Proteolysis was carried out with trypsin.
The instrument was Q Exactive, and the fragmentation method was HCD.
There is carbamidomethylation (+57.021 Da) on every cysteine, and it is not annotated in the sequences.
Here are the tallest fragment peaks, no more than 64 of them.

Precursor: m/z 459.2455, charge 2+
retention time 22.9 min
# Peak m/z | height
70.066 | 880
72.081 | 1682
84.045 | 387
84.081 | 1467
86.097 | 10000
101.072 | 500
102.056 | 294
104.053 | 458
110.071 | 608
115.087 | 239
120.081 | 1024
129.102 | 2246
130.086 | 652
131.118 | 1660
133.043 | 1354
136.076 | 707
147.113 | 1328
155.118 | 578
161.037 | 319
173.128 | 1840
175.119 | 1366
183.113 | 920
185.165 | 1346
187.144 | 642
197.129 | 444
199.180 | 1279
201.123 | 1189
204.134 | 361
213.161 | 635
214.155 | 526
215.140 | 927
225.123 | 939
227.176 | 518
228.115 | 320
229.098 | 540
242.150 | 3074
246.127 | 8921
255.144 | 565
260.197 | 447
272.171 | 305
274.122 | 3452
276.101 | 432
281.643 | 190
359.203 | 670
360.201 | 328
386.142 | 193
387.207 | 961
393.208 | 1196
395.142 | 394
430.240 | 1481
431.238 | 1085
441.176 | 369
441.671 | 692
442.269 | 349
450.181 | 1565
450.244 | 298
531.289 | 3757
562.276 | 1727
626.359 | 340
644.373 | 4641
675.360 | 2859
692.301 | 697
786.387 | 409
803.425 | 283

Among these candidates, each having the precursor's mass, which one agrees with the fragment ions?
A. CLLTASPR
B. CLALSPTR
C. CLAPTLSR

A, peptide CLLTASPR. b and y ion matches: 8 for A, 3 for B and 3 for C.

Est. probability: 99%
Assignments: 175.119 is y1, 272.171 is y2, 359.203 is y3, 430.240 is y4, 531.289 is y5, 644.373 is y6, 274.122 is b2, 387.207 is b3, 255.144 is y2-NH3, 626.359 is y6-H2O, 133.043 is a1, 246.127 is a2, 450.244 is precursor-H2O²⁺, 187.144 is int(LT-CO), 197.129 is int(LT-H2O), 199.180 is int(LL-CO), 215.140 is int(LT), 227.176 is int(LL), 70.066 is imm P, 86.097 is imm L/I